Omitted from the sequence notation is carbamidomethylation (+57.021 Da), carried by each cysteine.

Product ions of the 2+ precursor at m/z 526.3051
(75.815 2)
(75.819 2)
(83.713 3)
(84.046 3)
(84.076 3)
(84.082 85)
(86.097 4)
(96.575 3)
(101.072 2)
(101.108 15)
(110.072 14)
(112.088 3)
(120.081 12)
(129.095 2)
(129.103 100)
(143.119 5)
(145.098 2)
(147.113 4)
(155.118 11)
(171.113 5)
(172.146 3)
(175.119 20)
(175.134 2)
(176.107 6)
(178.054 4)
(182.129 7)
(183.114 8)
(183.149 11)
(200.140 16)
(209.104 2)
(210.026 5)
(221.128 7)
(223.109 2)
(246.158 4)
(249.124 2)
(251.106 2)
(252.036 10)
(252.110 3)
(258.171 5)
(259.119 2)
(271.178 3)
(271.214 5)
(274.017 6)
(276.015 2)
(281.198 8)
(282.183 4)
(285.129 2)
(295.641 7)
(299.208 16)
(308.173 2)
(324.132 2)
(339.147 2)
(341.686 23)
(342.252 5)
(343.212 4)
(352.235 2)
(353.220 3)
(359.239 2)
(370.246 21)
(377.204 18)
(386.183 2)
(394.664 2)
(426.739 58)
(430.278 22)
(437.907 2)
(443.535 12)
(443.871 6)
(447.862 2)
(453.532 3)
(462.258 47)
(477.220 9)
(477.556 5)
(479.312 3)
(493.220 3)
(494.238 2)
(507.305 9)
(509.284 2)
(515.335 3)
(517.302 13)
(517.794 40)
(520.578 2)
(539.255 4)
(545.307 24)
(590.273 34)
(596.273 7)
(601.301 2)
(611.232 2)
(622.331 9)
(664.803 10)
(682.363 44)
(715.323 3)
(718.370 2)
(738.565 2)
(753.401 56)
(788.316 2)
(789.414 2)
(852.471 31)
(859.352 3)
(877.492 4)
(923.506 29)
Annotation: 175.119: y1 +R, 246.158: y2 +A, 359.239: y3 +I, 430.278: y4 +A, 545.307: y5 +D, 682.363: y6 +H, 341.686: y6^2, 923.506: y8 +LQ, 462.258: y8^2, 370.246: b3 +KLQ, 507.305: b4 +H, 622.331: b5 +D, 877.492: b8 +AIA, 352.235: b3-18, 353.220: b3-17, 101.108: a1, 342.252: a3, 479.312: a4, 517.302: parent-18^2, 517.794: parent-17^2, 324.132: internal-HDA, 494.238: internal-LQHD, 84.046: immonium Q-17, 84.082: immonium K-17, 86.097: immonium L/I, 101.072: immonium Q, 110.072: immonium H, 112.088: immonium R-17
ID: KLQHDAIAR
Reliability: secure, 99%
Next best: n/a
Modified residues: none
Formula: C45H78N16O13
Calculated monoisotopic mass: 1050.5934 Da
Precursor mass error: +2.1 ppm
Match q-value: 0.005
Neutral mass: 1050.596 Da

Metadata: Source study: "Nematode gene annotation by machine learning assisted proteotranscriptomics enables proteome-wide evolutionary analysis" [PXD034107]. The sample is from Caenorhabditis elegans. Digest: trypsin. Which instrument and fragmentation? Q Exactive and HCD.